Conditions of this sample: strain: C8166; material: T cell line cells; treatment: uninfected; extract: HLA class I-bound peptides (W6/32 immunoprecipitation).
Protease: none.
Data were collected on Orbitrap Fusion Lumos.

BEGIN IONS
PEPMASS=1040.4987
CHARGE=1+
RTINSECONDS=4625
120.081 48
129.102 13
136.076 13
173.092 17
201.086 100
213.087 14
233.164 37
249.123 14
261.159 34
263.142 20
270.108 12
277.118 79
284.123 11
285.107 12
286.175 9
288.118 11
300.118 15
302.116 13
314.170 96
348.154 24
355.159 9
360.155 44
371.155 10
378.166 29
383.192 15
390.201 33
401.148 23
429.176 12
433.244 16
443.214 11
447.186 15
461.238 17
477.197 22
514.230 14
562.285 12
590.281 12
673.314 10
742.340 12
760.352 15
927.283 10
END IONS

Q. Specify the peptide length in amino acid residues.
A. Its length is 9 residues.

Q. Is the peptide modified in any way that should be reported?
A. No modifications to list.

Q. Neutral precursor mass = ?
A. With 1.00728 as the proton mass, (m/z − 1.00728) × 1 = 1039.491 Da.

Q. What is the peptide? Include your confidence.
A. AEIFETSML
Assignment confidence: near certain
Alternatives: none found

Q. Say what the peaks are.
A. y_2 at 263.14 | b_2 at 201.09 | b_3 at 314.17 | b_4 at 461.24 | b_5 at 590.28 | b_6-H2O at 673.31 | b_7-H2O at 760.35 | a_2 at 173.09 | a_3 at 286.18 | a_4 at 433.24 | a_5 at 562.29 | int. FET-H2O at 360.16 | int. FET at 378.17 | int. EIF at 390.20 | imm F at 120.08

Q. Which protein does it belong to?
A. Tyrosine-protein kinase JAK1 (JAK1, P23458), residues 283 to 291.